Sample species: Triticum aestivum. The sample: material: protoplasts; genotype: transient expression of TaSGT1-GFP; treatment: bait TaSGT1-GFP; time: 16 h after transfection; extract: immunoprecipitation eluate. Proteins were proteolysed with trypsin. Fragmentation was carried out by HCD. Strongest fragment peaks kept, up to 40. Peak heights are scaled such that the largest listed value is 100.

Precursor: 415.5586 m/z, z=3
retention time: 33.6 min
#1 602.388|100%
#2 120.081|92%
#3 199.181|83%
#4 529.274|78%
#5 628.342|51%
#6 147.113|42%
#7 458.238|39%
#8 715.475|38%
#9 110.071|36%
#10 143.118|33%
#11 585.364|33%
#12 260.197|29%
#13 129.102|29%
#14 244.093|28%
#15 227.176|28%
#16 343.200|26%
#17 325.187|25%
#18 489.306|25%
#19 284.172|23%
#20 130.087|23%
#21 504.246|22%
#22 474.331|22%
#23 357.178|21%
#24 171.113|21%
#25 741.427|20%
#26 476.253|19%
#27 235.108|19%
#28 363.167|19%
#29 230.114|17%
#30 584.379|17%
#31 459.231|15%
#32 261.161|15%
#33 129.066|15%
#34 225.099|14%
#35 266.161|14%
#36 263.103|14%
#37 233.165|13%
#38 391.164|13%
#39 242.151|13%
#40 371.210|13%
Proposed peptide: LGADFLVASSHK (0.99)
PTMs: none; Chemical formula: C56H89N15O17; Matched intensity: 59%; Cleavages seen: 9 of 11; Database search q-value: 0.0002; Residues whose order the peaks leave open: L1-G2
Ions assigned:
m/z 110.071: imm. H
m/z 120.081: imm. F
m/z 129.066: internal GA
m/z 129.102: y1-H2O
m/z 130.087: y1-NH3
m/z 143.118: a2
m/z 147.113: y1
m/z 171.113: b2
m/z 225.099: internal SH
m/z 233.165: internal FL-CO
m/z 235.108: internal DF-CO
m/z 242.151: b3
m/z 244.093: internal GAD
m/z 261.161: internal FL
m/z 263.103: internal DF
m/z 266.161: y2-H2O
m/z 284.172: y2
m/z 357.178: b4
m/z 391.164: internal GADF
m/z 458.238: y4
m/z 476.253: a5
m/z 504.246: b5
m/z 529.274: y5
m/z 628.342: y6
m/z 741.427: y7